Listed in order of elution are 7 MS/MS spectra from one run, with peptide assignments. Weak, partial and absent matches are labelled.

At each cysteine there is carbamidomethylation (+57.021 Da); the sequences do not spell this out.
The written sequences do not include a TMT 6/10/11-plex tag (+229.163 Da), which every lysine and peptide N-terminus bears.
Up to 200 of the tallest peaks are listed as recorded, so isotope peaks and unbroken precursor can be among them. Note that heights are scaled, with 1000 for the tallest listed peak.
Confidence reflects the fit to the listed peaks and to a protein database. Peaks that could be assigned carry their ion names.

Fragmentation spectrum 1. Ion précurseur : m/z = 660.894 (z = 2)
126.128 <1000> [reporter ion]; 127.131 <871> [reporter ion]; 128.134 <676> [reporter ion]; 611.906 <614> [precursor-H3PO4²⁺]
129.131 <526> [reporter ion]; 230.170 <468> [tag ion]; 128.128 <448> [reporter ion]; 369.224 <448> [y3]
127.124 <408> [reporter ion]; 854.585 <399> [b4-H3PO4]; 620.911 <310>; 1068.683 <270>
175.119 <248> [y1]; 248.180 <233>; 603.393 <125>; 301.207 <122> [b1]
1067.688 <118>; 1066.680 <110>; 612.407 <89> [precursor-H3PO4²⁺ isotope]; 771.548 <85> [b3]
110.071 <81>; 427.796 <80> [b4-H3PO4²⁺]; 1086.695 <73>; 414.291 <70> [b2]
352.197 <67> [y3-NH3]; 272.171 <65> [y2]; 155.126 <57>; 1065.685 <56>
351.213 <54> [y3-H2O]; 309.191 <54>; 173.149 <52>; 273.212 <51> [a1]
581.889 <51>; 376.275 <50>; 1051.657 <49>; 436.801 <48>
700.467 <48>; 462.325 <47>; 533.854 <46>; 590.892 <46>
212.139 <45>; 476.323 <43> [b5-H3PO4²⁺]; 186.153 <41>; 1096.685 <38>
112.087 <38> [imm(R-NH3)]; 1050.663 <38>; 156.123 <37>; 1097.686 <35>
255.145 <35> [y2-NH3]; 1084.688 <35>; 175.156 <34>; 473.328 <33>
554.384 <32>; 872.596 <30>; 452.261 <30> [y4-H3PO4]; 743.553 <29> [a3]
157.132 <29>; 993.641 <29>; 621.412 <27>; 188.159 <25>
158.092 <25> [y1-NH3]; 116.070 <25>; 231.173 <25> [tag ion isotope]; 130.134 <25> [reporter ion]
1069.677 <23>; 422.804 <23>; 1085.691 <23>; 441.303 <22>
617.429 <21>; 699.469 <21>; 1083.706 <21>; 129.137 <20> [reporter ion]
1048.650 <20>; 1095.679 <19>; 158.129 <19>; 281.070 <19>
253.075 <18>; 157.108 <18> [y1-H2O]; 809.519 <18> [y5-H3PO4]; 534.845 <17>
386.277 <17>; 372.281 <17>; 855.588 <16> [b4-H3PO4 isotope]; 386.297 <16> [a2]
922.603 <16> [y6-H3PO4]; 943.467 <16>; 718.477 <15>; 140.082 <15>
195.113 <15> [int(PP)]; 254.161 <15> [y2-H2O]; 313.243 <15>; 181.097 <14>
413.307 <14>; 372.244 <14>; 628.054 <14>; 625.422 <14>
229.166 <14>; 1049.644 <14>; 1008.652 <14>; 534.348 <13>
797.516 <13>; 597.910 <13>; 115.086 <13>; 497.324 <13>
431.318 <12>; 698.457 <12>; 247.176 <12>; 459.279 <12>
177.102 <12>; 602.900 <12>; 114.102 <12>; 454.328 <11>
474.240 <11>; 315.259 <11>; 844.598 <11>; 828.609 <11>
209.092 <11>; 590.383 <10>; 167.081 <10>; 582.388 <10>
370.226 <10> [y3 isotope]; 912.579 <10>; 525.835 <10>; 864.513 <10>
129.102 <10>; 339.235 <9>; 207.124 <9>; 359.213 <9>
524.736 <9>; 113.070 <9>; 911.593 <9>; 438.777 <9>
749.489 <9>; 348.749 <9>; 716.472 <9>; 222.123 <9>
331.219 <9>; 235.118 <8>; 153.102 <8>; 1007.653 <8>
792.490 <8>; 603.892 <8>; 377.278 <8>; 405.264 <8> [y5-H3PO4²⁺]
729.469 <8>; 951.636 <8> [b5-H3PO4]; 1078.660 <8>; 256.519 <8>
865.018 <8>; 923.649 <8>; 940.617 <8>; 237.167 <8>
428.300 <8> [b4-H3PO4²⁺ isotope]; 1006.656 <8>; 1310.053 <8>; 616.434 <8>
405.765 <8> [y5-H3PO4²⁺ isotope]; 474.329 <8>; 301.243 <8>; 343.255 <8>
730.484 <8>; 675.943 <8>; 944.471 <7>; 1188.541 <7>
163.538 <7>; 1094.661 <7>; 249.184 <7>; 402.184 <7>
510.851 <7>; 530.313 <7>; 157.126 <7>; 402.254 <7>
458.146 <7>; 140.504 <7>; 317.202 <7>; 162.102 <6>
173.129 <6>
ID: ALKT(+79.97)PPR
Posterior probability: 0.99
Chemical formula: C51[13C]8H104N13[15N]2O16P; Bond coverage: 6 of 6; Source protein: Mitochondrial fission factor (MFF, Q9GZY8); Protein's organism: Homo sapiens; Measured neutral mass: 1319.773 Da

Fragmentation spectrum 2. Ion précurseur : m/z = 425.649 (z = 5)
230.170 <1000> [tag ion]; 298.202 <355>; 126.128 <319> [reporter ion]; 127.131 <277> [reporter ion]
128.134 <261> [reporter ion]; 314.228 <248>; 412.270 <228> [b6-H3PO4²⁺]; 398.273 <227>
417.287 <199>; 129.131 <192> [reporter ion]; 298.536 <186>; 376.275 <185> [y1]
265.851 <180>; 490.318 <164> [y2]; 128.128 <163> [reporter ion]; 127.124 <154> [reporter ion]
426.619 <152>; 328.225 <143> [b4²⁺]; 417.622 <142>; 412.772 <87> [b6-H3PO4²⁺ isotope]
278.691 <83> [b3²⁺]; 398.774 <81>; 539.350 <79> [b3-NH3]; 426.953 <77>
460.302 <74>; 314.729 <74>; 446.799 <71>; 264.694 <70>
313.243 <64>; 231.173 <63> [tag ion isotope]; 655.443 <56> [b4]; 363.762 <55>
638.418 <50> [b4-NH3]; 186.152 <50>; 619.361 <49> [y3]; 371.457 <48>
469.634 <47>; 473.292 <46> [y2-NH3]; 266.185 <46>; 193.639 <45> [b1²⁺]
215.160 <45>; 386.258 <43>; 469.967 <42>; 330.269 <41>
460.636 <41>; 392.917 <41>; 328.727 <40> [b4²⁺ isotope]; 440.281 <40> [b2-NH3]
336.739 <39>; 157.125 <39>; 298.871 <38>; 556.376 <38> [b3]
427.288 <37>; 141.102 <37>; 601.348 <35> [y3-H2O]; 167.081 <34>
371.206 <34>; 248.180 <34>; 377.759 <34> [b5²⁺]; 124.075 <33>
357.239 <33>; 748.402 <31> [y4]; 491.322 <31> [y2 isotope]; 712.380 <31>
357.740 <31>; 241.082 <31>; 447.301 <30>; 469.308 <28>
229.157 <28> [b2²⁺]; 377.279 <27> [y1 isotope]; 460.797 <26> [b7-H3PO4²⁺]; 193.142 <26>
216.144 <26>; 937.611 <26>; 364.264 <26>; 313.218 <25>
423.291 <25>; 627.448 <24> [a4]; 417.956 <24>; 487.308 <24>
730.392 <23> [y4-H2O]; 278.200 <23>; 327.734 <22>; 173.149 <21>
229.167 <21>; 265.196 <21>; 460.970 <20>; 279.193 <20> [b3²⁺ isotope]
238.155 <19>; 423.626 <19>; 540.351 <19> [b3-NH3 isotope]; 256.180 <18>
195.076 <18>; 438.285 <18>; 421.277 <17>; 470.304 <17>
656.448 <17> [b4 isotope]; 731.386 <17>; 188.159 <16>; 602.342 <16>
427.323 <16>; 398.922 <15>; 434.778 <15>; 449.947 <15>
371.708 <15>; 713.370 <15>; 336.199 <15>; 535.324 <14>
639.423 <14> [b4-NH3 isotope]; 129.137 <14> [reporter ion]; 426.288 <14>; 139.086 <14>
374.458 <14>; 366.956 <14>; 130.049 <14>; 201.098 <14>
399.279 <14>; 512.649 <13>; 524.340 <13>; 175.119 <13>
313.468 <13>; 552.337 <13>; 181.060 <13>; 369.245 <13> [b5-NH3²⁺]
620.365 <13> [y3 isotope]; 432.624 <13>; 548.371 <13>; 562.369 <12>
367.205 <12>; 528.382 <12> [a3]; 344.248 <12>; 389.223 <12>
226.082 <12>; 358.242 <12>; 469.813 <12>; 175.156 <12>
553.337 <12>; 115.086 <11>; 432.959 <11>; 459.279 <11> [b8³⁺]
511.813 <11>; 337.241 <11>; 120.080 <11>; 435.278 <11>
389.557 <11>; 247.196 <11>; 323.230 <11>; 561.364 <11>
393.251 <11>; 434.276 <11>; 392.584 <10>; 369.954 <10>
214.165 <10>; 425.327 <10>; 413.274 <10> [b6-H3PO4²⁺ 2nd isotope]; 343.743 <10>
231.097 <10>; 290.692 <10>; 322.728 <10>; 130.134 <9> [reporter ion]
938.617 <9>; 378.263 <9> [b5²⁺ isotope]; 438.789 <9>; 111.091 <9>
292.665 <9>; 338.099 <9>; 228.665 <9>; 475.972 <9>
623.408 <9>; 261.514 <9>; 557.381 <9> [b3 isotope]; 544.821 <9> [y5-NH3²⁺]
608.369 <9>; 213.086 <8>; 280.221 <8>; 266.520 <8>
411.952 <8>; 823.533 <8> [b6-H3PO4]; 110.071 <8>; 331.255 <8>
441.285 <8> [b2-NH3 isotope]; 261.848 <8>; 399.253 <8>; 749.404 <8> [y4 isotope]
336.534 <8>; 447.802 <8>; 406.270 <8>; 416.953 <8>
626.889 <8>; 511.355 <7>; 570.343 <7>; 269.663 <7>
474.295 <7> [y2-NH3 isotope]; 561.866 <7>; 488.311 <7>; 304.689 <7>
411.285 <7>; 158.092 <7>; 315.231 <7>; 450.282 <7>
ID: RAVVVS(+79.97)PKEENK at M+1
Posterior probability: 0.99
Chemical formula: C82[13C]12H163N21[15N]3O28P; Bond coverage: 9 of 11; Source protein: Cyclin-K (CCNK, O75909); Protein's organism: Homo sapiens; Measured neutral mass: 2123.209 Da (M+1 peak)

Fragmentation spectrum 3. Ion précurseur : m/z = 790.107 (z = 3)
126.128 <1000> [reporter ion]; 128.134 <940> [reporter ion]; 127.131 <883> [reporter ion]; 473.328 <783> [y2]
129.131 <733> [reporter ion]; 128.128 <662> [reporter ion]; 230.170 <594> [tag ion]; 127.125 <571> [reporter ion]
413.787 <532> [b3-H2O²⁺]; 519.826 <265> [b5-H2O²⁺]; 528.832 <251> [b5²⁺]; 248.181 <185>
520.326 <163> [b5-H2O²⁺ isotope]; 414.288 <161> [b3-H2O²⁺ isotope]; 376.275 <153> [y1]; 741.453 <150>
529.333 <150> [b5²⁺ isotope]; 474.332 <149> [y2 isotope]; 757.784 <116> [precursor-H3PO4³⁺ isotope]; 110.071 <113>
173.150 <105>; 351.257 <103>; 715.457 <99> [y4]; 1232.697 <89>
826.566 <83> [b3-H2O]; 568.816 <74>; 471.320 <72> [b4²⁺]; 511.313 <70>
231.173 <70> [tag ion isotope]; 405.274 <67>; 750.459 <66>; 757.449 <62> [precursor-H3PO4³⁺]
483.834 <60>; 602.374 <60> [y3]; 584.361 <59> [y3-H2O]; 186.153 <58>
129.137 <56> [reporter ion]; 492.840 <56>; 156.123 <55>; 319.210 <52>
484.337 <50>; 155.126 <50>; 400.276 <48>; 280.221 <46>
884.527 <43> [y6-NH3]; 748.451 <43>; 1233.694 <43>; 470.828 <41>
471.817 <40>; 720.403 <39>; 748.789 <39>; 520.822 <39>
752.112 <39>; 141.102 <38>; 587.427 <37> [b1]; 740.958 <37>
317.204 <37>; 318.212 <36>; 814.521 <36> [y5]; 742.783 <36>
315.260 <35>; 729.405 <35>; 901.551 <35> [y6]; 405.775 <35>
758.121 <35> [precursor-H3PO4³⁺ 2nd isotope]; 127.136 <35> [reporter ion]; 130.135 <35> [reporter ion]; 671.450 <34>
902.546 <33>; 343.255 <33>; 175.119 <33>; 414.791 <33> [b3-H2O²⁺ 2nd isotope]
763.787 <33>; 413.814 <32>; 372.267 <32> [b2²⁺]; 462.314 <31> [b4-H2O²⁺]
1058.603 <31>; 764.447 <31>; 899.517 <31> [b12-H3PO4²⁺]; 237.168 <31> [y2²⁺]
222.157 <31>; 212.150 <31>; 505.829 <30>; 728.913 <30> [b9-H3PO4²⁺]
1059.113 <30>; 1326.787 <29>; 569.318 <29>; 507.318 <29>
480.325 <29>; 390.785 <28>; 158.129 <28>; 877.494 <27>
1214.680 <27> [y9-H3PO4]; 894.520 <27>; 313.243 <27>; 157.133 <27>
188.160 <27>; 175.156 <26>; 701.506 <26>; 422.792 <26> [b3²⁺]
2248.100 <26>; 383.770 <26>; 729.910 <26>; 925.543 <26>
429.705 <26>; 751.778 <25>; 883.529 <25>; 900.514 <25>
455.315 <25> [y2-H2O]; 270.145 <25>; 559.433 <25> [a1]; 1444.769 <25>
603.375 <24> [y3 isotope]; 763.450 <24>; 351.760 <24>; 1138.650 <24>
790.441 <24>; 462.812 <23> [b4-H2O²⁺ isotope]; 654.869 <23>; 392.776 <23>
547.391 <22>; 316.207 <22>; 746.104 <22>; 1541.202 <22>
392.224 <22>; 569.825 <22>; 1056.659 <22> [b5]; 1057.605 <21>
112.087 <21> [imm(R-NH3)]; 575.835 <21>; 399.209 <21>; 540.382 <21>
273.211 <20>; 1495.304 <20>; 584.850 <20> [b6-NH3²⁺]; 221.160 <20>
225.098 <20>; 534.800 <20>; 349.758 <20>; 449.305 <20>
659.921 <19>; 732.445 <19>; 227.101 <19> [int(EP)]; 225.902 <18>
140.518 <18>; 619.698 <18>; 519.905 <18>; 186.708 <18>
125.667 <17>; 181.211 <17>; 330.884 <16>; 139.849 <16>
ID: KRTPN(+0.98)ET(+79.97)TSVLEPK
Posterior probability: 0.90
Chemical formula: C92[13C]12H178N22[15N]3O34P; Bond coverage: 11 of 13; Source protein: Arginine/serine-rich protein PNISR (PNISR, Q8TF01); Protein's organism: Homo sapiens; Measured neutral mass: 2367.299 Da

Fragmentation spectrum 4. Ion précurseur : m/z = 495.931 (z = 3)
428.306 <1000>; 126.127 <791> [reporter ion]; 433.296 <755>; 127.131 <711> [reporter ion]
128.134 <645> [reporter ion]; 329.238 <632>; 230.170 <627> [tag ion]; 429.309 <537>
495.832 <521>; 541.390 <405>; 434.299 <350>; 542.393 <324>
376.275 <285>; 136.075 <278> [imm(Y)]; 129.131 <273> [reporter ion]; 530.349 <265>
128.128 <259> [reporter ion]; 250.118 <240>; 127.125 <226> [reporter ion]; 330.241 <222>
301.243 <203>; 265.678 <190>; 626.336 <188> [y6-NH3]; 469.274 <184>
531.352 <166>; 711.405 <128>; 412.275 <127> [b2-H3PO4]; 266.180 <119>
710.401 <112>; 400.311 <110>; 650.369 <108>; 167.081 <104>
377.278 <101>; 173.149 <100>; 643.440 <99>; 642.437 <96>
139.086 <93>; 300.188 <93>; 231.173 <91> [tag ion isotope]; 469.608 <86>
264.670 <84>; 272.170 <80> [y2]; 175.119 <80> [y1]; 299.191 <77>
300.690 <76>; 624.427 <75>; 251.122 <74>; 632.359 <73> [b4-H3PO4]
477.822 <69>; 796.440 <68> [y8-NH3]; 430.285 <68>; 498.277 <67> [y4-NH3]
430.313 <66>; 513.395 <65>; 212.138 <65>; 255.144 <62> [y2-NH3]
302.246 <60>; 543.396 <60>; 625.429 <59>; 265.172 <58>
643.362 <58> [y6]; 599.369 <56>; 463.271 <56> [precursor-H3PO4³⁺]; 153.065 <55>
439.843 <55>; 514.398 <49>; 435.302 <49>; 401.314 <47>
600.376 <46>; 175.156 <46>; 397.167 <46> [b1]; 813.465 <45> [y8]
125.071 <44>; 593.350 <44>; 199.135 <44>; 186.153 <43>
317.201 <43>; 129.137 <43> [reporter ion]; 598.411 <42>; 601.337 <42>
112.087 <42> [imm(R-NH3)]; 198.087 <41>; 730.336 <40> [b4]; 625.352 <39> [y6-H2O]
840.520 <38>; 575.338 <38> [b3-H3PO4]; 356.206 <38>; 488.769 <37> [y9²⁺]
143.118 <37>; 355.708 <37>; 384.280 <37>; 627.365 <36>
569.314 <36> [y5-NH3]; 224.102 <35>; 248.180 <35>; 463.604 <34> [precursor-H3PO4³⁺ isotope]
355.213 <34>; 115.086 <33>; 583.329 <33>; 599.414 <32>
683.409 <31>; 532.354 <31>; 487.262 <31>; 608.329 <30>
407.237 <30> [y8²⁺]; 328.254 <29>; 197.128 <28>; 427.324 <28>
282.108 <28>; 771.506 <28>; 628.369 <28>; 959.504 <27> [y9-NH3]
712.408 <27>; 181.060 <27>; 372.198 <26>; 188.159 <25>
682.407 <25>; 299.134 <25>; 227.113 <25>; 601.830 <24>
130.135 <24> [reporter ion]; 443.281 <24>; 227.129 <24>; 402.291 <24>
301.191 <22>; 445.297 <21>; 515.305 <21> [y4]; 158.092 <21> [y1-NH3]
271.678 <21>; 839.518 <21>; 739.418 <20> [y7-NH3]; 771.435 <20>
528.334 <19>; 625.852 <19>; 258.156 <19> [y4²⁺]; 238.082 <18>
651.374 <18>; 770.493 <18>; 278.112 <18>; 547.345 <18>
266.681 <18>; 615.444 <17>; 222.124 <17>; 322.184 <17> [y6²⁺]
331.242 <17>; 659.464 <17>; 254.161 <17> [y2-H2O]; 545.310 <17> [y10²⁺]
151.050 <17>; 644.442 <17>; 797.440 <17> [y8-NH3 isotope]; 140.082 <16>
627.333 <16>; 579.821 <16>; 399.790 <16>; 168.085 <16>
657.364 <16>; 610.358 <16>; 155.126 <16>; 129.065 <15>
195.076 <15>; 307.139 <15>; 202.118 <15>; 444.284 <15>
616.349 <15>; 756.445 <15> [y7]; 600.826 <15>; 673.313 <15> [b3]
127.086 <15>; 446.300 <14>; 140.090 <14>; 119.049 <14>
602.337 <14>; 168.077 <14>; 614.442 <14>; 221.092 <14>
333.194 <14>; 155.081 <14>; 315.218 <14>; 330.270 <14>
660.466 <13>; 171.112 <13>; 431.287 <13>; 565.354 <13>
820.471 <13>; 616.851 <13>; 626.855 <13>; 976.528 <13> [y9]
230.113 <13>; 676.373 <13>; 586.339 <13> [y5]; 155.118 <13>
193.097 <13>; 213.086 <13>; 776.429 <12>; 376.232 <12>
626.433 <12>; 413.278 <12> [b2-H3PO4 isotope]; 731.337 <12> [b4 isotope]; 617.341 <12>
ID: S(+79.97)LYGLGASRPR
Posterior probability: 0.99
Chemical formula: C59[13C]4H106N18[15N]O20P; Bond coverage: 9 of 10; Source protein: Keratin, type II cytoskeletal 7 (KRT7, P08729); Protein's organism: Homo sapiens; Measured neutral mass: 1484.771 Da

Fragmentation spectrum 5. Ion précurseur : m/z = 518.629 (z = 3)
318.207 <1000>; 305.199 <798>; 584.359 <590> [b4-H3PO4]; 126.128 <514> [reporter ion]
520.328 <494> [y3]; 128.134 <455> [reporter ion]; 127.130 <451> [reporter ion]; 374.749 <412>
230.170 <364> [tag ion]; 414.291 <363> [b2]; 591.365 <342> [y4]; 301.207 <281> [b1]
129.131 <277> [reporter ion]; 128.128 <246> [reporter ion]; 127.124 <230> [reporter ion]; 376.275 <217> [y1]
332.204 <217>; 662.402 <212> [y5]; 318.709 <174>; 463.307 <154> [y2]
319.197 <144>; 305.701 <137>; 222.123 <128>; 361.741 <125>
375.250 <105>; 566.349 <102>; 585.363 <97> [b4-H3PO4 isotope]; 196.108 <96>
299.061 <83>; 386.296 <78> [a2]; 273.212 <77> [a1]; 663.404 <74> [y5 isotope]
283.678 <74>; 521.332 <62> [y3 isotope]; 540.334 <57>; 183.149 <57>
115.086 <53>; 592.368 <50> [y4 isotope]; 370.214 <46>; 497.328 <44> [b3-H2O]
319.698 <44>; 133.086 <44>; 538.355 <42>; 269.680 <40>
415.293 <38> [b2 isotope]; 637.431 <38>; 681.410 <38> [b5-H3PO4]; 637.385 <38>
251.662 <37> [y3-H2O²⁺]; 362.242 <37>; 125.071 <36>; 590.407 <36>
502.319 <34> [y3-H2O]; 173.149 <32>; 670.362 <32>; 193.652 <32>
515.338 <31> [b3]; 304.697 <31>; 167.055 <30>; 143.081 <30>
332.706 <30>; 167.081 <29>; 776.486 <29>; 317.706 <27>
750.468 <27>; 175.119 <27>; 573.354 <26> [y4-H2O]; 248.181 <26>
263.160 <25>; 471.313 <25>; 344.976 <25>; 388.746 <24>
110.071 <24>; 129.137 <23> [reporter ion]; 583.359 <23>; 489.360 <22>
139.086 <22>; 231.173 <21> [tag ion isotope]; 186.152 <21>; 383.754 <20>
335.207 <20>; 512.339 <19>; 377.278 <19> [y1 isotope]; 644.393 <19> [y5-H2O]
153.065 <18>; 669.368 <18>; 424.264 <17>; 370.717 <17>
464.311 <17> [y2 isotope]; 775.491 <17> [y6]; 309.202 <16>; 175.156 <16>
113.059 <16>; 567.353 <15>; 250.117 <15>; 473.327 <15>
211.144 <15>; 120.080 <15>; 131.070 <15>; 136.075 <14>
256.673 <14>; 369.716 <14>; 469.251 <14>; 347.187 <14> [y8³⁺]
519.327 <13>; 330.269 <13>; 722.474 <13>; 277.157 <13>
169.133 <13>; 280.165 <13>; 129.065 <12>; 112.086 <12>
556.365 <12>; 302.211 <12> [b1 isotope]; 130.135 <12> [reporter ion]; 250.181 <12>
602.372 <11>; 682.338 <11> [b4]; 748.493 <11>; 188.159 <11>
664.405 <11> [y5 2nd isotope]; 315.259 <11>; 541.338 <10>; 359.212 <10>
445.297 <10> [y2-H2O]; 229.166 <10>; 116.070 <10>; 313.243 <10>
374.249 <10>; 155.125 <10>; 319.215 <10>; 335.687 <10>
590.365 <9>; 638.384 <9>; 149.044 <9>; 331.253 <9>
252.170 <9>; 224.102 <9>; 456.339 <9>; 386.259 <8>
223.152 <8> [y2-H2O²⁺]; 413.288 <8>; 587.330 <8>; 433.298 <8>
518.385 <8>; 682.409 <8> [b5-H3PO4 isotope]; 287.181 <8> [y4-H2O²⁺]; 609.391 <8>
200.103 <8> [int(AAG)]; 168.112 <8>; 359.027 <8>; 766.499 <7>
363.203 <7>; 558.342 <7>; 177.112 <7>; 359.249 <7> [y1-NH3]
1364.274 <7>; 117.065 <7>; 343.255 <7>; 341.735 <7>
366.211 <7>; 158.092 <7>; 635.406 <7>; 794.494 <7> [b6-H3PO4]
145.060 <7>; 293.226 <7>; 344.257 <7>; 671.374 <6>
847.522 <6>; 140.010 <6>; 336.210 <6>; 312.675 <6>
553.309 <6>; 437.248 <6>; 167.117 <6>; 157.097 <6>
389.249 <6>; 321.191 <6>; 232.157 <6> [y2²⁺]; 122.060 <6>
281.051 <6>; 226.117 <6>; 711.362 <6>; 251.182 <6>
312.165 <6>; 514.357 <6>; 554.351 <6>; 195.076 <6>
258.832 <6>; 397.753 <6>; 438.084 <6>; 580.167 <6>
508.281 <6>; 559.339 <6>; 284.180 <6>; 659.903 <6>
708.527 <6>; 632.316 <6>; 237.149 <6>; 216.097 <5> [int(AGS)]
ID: AITS(+79.97)PLAAGSK
Posterior probability: 0.98
Chemical formula: C60[13C]8H119N14[15N]2O22P; Bond coverage: 10 of 10; Source protein: HMG domain-containing protein 4 (HMGXB4, Q9UGU5); Protein's organism: Homo sapiens; Measured neutral mass: 1552.865 Da

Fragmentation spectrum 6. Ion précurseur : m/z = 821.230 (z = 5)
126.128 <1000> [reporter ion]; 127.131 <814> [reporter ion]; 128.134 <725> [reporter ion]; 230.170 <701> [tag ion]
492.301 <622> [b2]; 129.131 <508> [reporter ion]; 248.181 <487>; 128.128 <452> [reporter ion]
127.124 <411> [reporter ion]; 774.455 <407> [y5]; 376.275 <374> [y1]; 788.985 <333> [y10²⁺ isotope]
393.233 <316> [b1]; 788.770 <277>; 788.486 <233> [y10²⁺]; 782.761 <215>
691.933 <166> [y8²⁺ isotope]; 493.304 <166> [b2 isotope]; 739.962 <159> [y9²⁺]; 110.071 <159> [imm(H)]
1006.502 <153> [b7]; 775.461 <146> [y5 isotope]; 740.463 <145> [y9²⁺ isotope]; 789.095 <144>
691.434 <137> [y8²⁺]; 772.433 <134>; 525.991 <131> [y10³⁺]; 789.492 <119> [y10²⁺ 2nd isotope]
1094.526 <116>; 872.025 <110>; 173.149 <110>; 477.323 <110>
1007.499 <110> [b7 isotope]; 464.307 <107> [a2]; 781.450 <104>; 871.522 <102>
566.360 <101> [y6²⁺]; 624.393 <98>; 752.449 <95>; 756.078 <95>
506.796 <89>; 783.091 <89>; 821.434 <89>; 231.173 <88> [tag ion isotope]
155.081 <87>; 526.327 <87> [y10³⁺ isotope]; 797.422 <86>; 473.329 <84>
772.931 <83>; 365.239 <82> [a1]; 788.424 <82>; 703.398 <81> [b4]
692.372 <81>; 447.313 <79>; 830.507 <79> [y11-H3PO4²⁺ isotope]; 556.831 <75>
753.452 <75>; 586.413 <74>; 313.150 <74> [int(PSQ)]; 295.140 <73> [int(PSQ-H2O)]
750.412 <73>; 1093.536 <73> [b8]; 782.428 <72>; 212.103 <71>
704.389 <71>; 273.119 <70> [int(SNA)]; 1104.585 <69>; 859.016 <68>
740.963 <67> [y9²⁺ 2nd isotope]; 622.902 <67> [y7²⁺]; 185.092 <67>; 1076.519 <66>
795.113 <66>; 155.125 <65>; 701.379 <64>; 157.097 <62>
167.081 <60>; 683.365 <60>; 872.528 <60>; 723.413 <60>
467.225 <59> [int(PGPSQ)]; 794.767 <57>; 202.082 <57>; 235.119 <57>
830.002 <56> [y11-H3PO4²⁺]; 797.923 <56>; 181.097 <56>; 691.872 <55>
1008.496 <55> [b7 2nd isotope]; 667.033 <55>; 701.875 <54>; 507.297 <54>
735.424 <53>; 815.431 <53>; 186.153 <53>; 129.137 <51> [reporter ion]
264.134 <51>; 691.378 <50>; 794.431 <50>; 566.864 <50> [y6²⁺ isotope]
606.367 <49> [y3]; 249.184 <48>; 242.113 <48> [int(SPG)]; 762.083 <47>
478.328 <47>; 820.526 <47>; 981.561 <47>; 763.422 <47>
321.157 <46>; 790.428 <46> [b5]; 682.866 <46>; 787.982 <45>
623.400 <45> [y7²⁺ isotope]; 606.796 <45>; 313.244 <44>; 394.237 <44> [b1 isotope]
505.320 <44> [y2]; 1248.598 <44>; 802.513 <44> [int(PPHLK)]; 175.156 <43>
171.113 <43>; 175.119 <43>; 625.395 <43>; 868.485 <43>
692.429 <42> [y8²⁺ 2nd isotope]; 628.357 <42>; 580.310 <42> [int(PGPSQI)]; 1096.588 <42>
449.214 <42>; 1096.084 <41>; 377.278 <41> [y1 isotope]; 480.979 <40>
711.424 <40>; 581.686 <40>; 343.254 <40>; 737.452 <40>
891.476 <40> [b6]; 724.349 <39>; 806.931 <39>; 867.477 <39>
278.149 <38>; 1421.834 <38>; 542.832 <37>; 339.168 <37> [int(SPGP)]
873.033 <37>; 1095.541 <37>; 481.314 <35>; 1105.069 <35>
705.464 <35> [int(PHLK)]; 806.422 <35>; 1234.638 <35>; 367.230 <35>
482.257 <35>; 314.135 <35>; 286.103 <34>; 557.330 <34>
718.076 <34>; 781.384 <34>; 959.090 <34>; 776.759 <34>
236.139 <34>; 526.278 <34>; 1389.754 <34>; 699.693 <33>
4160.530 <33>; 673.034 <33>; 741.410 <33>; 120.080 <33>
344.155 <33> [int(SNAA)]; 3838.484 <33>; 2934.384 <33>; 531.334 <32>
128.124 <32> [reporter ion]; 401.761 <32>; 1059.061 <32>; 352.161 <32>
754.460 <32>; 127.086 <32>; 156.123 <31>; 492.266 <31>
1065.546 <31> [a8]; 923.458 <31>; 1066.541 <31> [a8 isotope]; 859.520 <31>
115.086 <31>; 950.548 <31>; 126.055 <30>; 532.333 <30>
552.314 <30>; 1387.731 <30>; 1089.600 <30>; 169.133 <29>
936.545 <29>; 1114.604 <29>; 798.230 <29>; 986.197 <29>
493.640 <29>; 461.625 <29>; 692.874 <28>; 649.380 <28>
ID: YVPNSTDSPGPSQISNAAVQTT(+79.97)PPHLKPATEK at M+2
Posterior probability: 0.80
Measured neutral mass: 4101.114 Da (M+2 peak)

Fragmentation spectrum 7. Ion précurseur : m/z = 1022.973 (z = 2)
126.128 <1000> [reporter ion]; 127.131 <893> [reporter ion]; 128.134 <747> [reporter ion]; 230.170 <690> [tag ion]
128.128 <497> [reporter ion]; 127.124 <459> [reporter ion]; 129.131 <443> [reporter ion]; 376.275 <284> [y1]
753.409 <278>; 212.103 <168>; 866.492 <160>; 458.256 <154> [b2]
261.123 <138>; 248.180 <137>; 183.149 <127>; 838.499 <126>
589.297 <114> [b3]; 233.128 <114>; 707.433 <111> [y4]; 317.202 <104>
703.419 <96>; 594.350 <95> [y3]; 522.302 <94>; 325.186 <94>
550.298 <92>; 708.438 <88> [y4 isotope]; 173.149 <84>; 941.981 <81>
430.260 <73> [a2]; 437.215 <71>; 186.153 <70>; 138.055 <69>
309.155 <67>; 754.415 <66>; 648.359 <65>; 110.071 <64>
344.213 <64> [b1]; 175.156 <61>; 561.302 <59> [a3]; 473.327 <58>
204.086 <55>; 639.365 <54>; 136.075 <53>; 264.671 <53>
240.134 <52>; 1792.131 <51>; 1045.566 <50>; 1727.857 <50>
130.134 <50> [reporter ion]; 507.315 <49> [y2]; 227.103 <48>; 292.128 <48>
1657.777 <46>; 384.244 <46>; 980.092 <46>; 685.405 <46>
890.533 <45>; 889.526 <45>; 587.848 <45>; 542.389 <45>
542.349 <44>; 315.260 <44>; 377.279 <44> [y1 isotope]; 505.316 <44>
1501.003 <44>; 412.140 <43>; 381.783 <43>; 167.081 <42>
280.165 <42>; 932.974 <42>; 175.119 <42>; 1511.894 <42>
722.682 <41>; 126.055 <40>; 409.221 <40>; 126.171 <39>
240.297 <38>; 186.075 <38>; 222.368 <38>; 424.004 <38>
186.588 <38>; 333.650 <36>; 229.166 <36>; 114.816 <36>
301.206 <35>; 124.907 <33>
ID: NNMT(+79.97)ASM(+15.99)FDLSMK at M+1
Posterior probability: 0.60
Other candidates: NNMTAS(+79.97)M(+15.99)FDLSMK at M+1 (0.25)
Measured neutral mass: 2043.931 Da (M+1 peak)

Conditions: The sample comes from Homo sapiens. Digestion: trypsin. The measurements were made on Q Exactive.